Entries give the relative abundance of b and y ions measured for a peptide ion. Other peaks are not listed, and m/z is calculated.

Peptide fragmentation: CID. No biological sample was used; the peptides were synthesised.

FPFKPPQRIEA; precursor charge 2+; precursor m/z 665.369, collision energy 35
245.128 (rel. 9) b2, 357.201 (rel. 5) y6++, 392.197 (rel. 14) b3, 405.727 (rel. 7) y7++, 421.732 (rel. 1) b7++, 469.775 (rel. 7) y8++, 488.283 (rel. 2) y4, 499.782 (rel. 2) b8++, 520.292 (rel. 24) b4, 543.309 (rel. 4) y9++
556.324 (rel. 7) b9++, 591.835 (rel. 17) y10++, 616.341 (rel. 3) y5, 617.345 (rel. 55) b5, 620.846 (rel. 29) b10++, 713.394 (rel. 21) y6, 714.397 (rel. 6) b6, 810.447 (rel. 100) y7, 842.456 (rel. 7) b7, 938.542 (rel. 10) y8
1085.610 (rel. 5) y9

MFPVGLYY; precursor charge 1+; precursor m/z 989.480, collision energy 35
345.145 (rel. 1) y2, 475.237 (rel. 4) b4, 515.250 (rel. 1) y4, 532.259 (rel. 3) b5, 645.343 (rel. 41) b6, 711.371 (rel. 100) y6, 808.406 (rel. 63) b7, 858.440 (rel. 1) y7

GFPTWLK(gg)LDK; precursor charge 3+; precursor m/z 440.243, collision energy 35
205.097 (rel. 27) b2, 309.184 (rel. 1) y4++, 365.727 (rel. 1) y5++, 375.224 (rel. 2) y3, 458.766 (rel. 1) y6++, 472.753 (rel. 1) b7++, 509.290 (rel. 2) y7++, 529.295 (rel. 2) b8++, 557.816 (rel. 100) y8++, 617.362 (rel. 1) y4

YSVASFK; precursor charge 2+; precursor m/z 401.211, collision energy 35
147.113 (rel. 1) y1, 251.103 (rel. 40) b2, 276.163 (rel. 2) y5++, 294.181 (rel. 3) y2, 350.171 (rel. 3) b3, 381.213 (rel. 10) y3, 421.208 (rel. 2) b4, 452.250 (rel. 36) y4, 551.319 (rel. 100) y5, 638.351 (rel. 37) y6

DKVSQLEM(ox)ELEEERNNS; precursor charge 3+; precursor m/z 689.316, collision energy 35
220.093 (rel. 2) y2, 244.129 (rel. 9) b2, 334.136 (rel. 7) y3, 343.198 (rel. 9) b3, 374.665 (rel. 7) y6++, 400.711 (rel. 2) b7++, 430.230 (rel. 16) b4, 439.186 (rel. 5) y7++, 474.229 (rel. 9) b8++, 490.237 (rel. 27) y4
495.728 (rel. 2) y8++, 538.750 (rel. 34) b9++, 558.288 (rel. 16) b5, 560.249 (rel. 5) y9++, 595.292 (rel. 52) b10++, 619.279 (rel. 34) y5, 633.767 (rel. 20) y10++, 659.813 (rel. 95) b11++, 671.372 (rel. 66) b6, 724.335 (rel. 27) b12++
748.322 (rel. 45) y6, 754.830 (rel. 11) y12++, 788.856 (rel. 30) b13++, 800.415 (rel. 23) b7, 818.860 (rel. 9) y13++, 862.376 (rel. 16) y14++, 866.907 (rel. 95) b14++, 877.365 (rel. 57) y7, 911.910 (rel. 11) y15++, 923.928 (rel. 100) b15++
947.450 (rel. 9) b8, 975.957 (rel. 2) y16++, 980.949 (rel. 84) b16++, 990.449 (rel. 7) y8, 1076.493 (rel. 18) b9, 1189.577 (rel. 11) b10, 1318.620 (rel. 5) b11

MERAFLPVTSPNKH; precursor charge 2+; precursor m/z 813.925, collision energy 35
284.172 (rel. 2) y2, 398.215 (rel. 2) y3, 417.191 (rel. 5) b3, 488.229 (rel. 4) b4, 495.267 (rel. 18) y4, 523.279 (rel. 3) b9++, 582.299 (rel. 7) y5, 615.321 (rel. 1) b11++, 635.297 (rel. 14) b5, 672.342 (rel. 4) b12++
683.347 (rel. 25) y6, 683.883 (rel. 14) y12++, 736.390 (rel. 13) b13++, 748.381 (rel. 93) b6, 782.416 (rel. 12) y7, 845.434 (rel. 4) b7, 879.468 (rel. 51) y8, 944.502 (rel. 38) b8, 992.552 (rel. 10) y9, 1045.550 (rel. 31) b9
1132.582 (rel. 70) b10, 1139.621 (rel. 4) y10, 1210.658 (rel. 5) y11, 1343.678 (rel. 11) b12, 1471.773 (rel. 100) b13

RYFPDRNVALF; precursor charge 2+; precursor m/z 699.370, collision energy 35
279.170 (rel. 4) y2, 320.172 (rel. 3) b2, 340.164 (rel. 3) b5++, 418.214 (rel. 12) b6++, 449.276 (rel. 2) y4, 467.240 (rel. 27) b3, 475.236 (rel. 14) b7++, 524.770 (rel. 9) b8++, 560.288 (rel. 34) b9++, 563.319 (rel. 1) y5
564.293 (rel. 3) b4, 616.830 (rel. 75) b10++, 679.320 (rel. 100) b5, 719.420 (rel. 88) y6, 834.447 (rel. 2) y7, 835.421 (rel. 1) b6, 931.500 (rel. 17) y8, 1078.568 (rel. 14) y9, 1241.631 (rel. 19) y10

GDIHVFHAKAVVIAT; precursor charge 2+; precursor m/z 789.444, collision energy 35
423.199 (rel. 2) b4, 522.267 (rel. 8) b5, 538.785 (rel. 2) b10++, 573.361 (rel. 1) y6, 588.320 (rel. 5) b11++, 637.854 (rel. 16) b12++, 646.877 (rel. 1) y12++, 669.336 (rel. 4) b6, 694.396 (rel. 82) b13++, 701.456 (rel. 3) y7
703.419 (rel. 24) y13++, 729.914 (rel. 100) b14++, 760.933 (rel. 1) y14++, 772.493 (rel. 11) y8, 806.394 (rel. 3) b7, 877.432 (rel. 3) b8, 909.552 (rel. 2) y9, 1005.526 (rel. 2) b9, 1056.620 (rel. 6) y10, 1076.564 (rel. 1) b10
1155.688 (rel. 1) y11, 1175.632 (rel. 7) b11, 1274.700 (rel. 5) b12